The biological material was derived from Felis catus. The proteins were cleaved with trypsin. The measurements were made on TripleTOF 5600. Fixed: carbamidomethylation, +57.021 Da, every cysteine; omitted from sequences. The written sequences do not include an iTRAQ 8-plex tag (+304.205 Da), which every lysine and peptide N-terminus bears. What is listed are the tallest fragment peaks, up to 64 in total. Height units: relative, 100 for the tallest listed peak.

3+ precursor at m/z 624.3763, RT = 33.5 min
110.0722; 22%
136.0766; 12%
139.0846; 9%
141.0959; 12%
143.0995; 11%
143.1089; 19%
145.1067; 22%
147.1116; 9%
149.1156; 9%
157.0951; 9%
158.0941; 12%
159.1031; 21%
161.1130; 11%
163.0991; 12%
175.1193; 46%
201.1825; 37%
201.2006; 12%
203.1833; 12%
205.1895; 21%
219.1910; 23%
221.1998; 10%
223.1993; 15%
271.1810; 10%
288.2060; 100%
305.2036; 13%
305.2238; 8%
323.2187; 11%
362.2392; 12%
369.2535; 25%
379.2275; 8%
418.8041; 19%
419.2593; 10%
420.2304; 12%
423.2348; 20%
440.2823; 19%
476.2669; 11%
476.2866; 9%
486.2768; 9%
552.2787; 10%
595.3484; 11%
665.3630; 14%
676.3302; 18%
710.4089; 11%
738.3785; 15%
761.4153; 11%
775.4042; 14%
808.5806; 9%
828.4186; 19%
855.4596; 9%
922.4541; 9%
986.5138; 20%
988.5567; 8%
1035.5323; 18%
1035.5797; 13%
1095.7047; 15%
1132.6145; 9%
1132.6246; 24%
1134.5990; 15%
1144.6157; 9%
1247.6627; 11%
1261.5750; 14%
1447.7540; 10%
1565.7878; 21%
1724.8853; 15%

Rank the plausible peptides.
1. KVLFVGESDIR, probability 99%

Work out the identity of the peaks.
175.1193	y1
288.2060	y2
676.3302	y6
775.4042	y7
922.4541	y8
1035.5323	y9
1134.5990	y10
369.2535	b1^2
158.0941	y1-NH3
271.1810	y2-NH3
808.5806	a2

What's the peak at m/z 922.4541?
That's y8 at m/z 922.4541, in other words the last 8 residues (FVGESDIR), charge 1+.

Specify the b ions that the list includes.
b1.